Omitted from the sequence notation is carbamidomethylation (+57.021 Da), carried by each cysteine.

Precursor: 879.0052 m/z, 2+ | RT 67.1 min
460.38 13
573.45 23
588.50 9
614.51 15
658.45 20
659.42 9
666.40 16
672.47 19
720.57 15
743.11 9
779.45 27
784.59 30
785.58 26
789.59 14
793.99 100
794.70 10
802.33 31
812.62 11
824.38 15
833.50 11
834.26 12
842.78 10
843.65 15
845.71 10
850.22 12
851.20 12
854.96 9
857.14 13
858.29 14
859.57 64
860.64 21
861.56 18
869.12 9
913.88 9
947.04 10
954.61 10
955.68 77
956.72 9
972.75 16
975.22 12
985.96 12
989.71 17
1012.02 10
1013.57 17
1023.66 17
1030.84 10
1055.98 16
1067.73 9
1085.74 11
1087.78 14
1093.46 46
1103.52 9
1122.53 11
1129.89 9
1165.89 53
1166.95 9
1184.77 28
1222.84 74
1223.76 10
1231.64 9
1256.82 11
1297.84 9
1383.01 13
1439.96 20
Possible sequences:
- AVFGCGPIGLLVIEALK 99%
PTMs: only the fixed ones
Formula: C82H137N19O21S
Mass error: +0.1 ppm
Share of listed intensity explained: 54%
Backbone bonds with an ion: 12 of 16
From protein: (R,R)-butanediol dehydrogenase (bdhA, O34788)
Taxon: Bacillus subtilis
Observed mass: 1755.996 Da
Peptide ends: one end was not made by the enzyme
Residues the ladder does not order: P7-I8, E14-K17
Assigned peaks: 460.38: y4, 573.45: y5, 672.47: y6, 720.57: y14++, 785.58: y7, 793.99: y15++, 802.33: b8, 843.65: y16++, 859.57: b9, 860.64: b9 isotope, 954.61: b10-H2O, 955.68: y9, 956.72: y9 isotope, 1067.73: b11-H2O, 1085.74: b11, 1165.89: y11, 1166.95: y11 isotope, 1184.77: b12, 1222.84: y12, 1223.76: y12 isotope, 1297.84: b13, 1383.01: y13, 1439.96: y14

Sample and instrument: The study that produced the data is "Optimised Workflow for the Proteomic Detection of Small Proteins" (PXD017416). The sample originates from Bacillus subtilis subsp. subtilis str. 168. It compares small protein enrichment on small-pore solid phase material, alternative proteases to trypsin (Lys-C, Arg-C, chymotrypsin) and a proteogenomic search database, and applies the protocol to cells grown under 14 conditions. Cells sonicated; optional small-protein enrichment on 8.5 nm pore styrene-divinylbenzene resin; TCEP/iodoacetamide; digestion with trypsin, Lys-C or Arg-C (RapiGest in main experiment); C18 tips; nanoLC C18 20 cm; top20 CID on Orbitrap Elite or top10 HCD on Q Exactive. The peptides come from proteins digested with trypsin. Acquired with CID fragmentation. Fragment masses are of low resolution, good to about 0.5 m/z.